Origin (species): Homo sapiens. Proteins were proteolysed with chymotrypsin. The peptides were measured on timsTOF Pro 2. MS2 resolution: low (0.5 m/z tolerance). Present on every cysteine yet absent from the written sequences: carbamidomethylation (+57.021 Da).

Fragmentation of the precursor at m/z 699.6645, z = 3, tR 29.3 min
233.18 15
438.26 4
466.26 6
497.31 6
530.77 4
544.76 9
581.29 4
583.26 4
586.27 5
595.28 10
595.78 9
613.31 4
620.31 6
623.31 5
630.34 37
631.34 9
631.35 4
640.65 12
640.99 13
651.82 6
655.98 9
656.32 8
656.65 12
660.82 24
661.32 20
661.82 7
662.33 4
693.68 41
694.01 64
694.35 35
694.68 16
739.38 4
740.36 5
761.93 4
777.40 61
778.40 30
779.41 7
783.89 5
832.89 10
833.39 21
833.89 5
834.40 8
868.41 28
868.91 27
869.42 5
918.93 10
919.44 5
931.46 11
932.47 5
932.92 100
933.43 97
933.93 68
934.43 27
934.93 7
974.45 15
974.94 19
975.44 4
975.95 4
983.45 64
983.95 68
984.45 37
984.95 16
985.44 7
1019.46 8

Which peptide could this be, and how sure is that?
* RGTVTDFPGFDERADAETL | 99%

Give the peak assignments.
  932.92 b17++
  983.95 b18++
  694.01 precursor-H2O+++
  777.40 b7+
  630.34 b6+
  778.40 b7+ M+1
  868.41 b16++
  660.82 y12++
  974.45 b18-H2O++
  233.18 y2+
  931.46 b9+
  832.89 b15++
  631.34 b6+ M+1
  1019.46 y9+
  466.26 b9++
  497.31 b5-H2O+
  932.47 b9+ M+1
  613.31 b6-NH3+